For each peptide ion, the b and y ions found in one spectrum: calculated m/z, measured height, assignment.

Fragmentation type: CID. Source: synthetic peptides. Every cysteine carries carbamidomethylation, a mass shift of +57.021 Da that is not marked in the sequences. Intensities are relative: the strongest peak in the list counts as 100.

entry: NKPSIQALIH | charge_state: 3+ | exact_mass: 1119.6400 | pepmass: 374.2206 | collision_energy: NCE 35
M/Z  Relative  Annotation
156.0768  100  y1
227.1446  3  y4^2
243.1452  3  b2
269.1608  2  y2
270.6606  3  b5^2
291.1739  12  y5^2
334.6899  21  b6^2
347.7159  1  y6^2
382.2449  5  y3
426.7505  3  b8^2
427.2299  4  b4
439.7584  9  y8^2
453.2820  23  y4
503.8058  5  y9^2
540.3140  9  b5
581.3406  7  y5

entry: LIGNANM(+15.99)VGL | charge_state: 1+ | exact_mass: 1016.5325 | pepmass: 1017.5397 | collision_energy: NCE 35
M/Z  Relative  Annotation
435.2272  3  y4
469.2769  5  b5
549.2701  18  y5
583.3198  8  b6
620.3073  5  y6
730.3552  24  b7
734.3502  8  y7
791.3716  100  y8
829.4236  86  b8
886.4451  83  b9
904.4557  21  y9

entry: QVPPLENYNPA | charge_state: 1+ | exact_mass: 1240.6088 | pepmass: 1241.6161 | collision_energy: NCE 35
M/Z  Relative  Annotation
664.3665  2  b6
707.2995  1  y6
778.4094  1  b7
917.4363  2  y8
941.4727  4  b8
1014.4891  100  y9
1055.5156  17  b9
1113.5575  1  y10
1152.5684  2  b10

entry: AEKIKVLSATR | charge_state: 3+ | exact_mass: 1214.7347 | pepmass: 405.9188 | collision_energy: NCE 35
M/Z  Relative  Annotation
174.1055  2  y3^2
175.1190  3  y1
201.0870  25  b2
217.6215  2  y4^2
274.1635  10  y5^2
276.1666  7  y2
285.6841  1  b5^2
323.6978  4  y6^2
329.1819  8  b3
335.2183  18  b6^2
347.2037  27  y3
387.7452  43  y7^2
391.7604  28  b7^2
434.2358  95  y4
435.2764  29  b8^2
442.2660  13  b4
444.2873  32  y8^2
470.7949  2  b9^2
508.3347  100  y9^2
521.3188  2  b10^2
547.3198  33  y5
570.3610  12  b5
572.8561  14  y10^2
646.3882  14  y6
669.4294  11  b6
774.4832  3  y7
782.5134  2  b7
887.5673  1  y8

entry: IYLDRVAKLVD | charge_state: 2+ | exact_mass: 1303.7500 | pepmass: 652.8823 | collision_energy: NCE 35
M/Z  Relative  Annotation
233.1132  4  y2
277.1547  12  b2
346.1973  3  y3
390.2387  2  b3
400.7531  2  y7^2
474.2922  9  y4
480.2873  16  b8^2
505.2657  6  b4
514.8086  9  y9^2
536.8293  97  b9^2
545.3293  4  y5
586.3635  100  b10^2
596.3402  21  y10^2
644.3978  9  y6
661.3668  5  b5
760.4352  10  b6
800.4988  12  y7
831.4723  47  b7
915.5258  7  y8
959.5673  47  b8
1028.6099  13  y9
1072.6514  10  b9
1191.6732  1  y10

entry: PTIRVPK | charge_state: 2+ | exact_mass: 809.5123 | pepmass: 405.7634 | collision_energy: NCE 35
M/Z  Relative  Annotation
147.1128  8  y1
199.1077  30  b2
234.6501  5  b4^2
244.1656  37  y2
284.1843  9  b5^2
306.7132  3  y5^2
312.1918  4  b3
332.7107  44  b6^2
343.2340  10  y3
357.2371  16  y6^2
468.2929  20  b4
499.3351  25  y4
567.3613  80  b5
612.4191  100  y5
664.4141  10  b6
713.4669  59  y6

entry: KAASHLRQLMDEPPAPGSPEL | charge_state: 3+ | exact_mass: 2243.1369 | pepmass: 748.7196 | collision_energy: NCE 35
M/Z  Relative  Annotation
358.2085  9  b4
599.3035  35  y6
626.3350  5  b11^2
690.8563  10  b12^2
739.3826  2  b13^2
823.4276  100  b15^2
864.4462  4  y9
900.4647  3  b17^2
943.9807  44  b18^2
993.4888  2  y10
1057.0284  7  b20^2
1058.5282  4  y20^2